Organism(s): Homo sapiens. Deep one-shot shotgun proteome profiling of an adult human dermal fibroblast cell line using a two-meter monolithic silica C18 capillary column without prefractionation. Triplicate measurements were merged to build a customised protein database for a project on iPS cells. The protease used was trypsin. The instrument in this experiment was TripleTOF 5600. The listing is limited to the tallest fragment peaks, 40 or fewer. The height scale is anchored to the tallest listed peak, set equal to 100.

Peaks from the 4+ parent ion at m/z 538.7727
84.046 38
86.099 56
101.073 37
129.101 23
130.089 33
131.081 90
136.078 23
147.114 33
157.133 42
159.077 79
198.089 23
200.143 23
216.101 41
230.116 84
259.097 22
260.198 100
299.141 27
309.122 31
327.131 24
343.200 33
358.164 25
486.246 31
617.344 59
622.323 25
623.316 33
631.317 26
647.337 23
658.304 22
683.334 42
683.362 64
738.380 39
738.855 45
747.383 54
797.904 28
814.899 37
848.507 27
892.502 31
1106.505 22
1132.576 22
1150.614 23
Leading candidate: SAALQSTQSQEEFKLEDLK [confident]
Mods: none
Calculated monoisotopic mass: 2151.0695 Da
Backbone bonds with an ion: 11 of 18
From protein: Axin interactor, dorsalization-associated protein (AIDA, Q96BJ3)
Protein positions: 74-92
Protein's organism: Homo sapiens
Neutral mass: 2151.062 Da
Order not shown by the fragments: S1-A2, Q5-S6, S9-Q10, F13-K14, L15-D17
Peak annotations: 260.198 [y2], 131.081 [a2], 230.116 [b3], 159.077 [b2], 683.362 [y11++], 617.344 [y5], 86.099 [L/I immonium], 747.383 [y12++], 738.855 [y12-NH3++], 216.101 [int(QS)], 738.380 [y12-H2O++], 84.046 [E-H2O immonium], 101.073 [Q immonium], 147.114 [y1], 130.089 [y1-NH3], 343.200 [b4], 892.502 [y7], 797.904 [y13++], 631.317 [y10-NH3++], 358.164 [int(LED)], 198.089 [int(QS-H2O)], 1150.614 [y9], 259.097 [int(EE)], 1132.576 [y9-H2O]